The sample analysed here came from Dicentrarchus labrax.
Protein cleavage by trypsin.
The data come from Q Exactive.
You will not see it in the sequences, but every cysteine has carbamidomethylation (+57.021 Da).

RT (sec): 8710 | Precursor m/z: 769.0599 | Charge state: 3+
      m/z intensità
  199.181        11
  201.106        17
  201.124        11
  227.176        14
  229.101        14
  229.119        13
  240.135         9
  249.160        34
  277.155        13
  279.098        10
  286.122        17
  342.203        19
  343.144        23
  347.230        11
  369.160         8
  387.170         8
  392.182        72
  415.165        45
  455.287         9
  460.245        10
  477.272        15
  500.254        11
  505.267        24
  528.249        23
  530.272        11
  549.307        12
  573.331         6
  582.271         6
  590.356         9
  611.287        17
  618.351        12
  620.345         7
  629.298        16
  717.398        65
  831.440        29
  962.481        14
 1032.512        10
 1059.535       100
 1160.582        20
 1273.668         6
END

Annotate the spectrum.
347.23 y3 +SLK; 549.31 y5 +AM; 620.35 y6 +A; 717.40 y7 +P; 831.44 y8 +N; 962.48 y9 +M; 1059.54 y10 +P; 530.27 y10²⁺; 1160.58 y11 +T; 1273.67 y12 +L; 277.16 b2 +LY; 392.18 b3 +D; 505.27 b4 +L; 618.35 b5 +L; 1032.51 b9; 249.16 a2; 477.27 a4; 590.36 a5; 199.18 internal LL-CO; 201.11 internal PM-CO; 201.12 internal SL; 227.18 internal LL; 229.10 internal PM; 229.12 internal DL; 240.14 internal PAA; 279.10 internal YD; 286.12 internal PGM; 342.20 internal DLL; 343.14 internal PMN; 415.17 internal PGME; 528.25 internal PGMEL; 582.27 internal PMNPAA; 629.30 internal PGMELT

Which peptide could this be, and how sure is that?
LYDLLPGMELTPMNPAAMSLK - 0.99

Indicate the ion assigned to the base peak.
m/z 1059.535: y10, the last 10 residues (PMNPAAMSLK), charge 1+.

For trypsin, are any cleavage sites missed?
None.

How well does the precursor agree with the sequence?
We calculate m/z 769.0595, so the error is +0.5 ppm.